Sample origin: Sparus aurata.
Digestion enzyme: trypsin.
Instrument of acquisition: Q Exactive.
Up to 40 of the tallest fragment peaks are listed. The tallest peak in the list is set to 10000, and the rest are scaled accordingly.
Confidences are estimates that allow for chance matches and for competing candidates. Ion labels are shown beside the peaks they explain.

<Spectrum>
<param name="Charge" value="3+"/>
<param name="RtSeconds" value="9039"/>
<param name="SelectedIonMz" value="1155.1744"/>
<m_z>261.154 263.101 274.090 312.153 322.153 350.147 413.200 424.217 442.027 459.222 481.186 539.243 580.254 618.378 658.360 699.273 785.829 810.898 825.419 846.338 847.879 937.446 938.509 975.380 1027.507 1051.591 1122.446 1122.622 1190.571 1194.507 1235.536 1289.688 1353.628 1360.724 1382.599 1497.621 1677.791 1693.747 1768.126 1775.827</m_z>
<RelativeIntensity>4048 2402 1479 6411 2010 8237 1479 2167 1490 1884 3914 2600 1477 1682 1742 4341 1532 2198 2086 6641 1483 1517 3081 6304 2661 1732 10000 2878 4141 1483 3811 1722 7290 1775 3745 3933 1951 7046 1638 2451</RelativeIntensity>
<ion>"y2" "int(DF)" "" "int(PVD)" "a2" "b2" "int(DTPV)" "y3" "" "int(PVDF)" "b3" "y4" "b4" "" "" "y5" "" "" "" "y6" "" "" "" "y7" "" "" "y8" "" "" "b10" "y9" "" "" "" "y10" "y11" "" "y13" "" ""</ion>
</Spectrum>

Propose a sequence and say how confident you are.
1. YWMVGNEQSVVSSSDTPVDFLFEFC[Carbamidomethyl]DYNK	0.99

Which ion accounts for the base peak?
m/z 1122.446: y8, the last 8 residues (FEFCDYNK), charge 1+.

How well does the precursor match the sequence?
The calculated m/z comes out at 1155.1760, for an error of -1.4 ppm.

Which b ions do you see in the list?
b2, b3, b4 and b10.